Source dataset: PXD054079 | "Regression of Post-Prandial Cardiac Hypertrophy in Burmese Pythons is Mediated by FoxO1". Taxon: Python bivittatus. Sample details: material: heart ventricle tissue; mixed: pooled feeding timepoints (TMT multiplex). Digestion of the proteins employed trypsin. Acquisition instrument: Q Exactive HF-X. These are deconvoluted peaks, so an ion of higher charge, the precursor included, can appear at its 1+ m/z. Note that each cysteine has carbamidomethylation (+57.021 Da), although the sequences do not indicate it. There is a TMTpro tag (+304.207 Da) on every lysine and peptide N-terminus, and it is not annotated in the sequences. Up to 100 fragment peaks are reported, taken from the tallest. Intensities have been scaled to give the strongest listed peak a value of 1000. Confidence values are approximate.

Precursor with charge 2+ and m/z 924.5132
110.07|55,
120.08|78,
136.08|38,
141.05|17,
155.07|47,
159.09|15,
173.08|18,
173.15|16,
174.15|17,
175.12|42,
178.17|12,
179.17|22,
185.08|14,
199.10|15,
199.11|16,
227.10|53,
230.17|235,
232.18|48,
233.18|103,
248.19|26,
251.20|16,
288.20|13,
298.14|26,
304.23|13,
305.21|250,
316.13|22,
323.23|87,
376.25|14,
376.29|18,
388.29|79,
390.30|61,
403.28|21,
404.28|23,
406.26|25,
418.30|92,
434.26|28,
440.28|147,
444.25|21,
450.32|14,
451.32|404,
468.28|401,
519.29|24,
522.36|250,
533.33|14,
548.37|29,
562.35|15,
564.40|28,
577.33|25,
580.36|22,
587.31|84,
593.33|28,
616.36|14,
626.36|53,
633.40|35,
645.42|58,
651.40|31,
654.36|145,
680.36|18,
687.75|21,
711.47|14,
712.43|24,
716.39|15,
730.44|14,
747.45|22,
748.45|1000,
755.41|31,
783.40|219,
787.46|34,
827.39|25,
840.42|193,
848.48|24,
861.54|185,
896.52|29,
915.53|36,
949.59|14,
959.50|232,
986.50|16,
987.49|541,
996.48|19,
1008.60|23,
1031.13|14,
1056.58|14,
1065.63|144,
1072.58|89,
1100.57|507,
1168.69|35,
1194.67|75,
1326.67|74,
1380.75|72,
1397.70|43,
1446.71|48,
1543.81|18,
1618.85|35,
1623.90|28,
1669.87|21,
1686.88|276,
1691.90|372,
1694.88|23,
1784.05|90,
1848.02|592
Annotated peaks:
y1+	451.32
y2+	522.36
y3+	651.40
y4+	748.45
y5+	861.54
y6+	1008.60
y7+	1065.63
y8+	1194.67
y9+	1380.75
b1+	468.28
b2+	654.36
b3+	783.40
b4+	840.42
b5+	987.49
b6+	1100.57
b8+	1326.67
b9+	1397.70
y4-H2O+	730.44
a1+	440.28
a2+	626.36
a3+	755.41
a5+	959.50
a6+	1072.58
prec+	1848.02
internal PE-CO	199.11
internal PE	227.10
internal PEA	298.14
internal WE	316.13
imm F	120.08
imm Y	136.08
imm W	159.09
tag ion	305.21
Ranked matches: {"YWEGFLPEAK": "very strong, 99%"}
Formula: C77[13C]14H132N14[15N]4O22 | Calculated mass: 1847.0115 Da | Error: +0.2 ppm | Bond coverage: 9 of 9 | Protein: Sorting nexin-1 (SNX1, A0A9F3W1P6)